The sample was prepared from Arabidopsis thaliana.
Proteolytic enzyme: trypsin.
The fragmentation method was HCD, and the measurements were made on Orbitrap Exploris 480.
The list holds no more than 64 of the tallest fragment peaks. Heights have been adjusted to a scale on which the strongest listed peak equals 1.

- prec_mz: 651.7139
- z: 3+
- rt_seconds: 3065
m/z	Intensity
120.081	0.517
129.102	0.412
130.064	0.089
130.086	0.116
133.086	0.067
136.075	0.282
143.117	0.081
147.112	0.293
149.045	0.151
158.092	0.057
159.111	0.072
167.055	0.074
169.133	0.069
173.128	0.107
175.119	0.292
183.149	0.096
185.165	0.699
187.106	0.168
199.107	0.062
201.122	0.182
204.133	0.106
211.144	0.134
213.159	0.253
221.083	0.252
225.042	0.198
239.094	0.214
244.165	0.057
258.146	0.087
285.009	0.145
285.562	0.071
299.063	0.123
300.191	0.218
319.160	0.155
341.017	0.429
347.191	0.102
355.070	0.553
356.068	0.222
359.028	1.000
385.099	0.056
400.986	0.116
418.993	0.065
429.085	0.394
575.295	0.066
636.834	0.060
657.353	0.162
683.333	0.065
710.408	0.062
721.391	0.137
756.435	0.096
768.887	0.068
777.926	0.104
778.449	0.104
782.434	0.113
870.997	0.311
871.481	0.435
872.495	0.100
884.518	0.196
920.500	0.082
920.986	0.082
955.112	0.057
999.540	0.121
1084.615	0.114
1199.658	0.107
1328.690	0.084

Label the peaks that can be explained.
185.165 is a2+, 129.102 is y1-H2O+, 870.997 is y16++, 147.112 is y1+, 213.159 is b2+, 300.191 is b3+, 657.353 is y6+, 721.391 is y13++, 999.540 is y9+, 130.086 is y1-NH3+, 1199.658 is y11+, 777.926 is y14++, 347.191 is y3+, 258.146 is y2-H2O+, 1328.690 is y12+

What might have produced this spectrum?
IVSVLLESIKDVPNVAEK 98%

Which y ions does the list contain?
y1, y3, y6, y9, y11, y12, y13, y14 and y16.

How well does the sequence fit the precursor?
theoretical_mz=651.7137; error=+0.2 ppm.

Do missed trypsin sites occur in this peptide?
1 skipped, after K10.

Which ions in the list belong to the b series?
b2 and b3.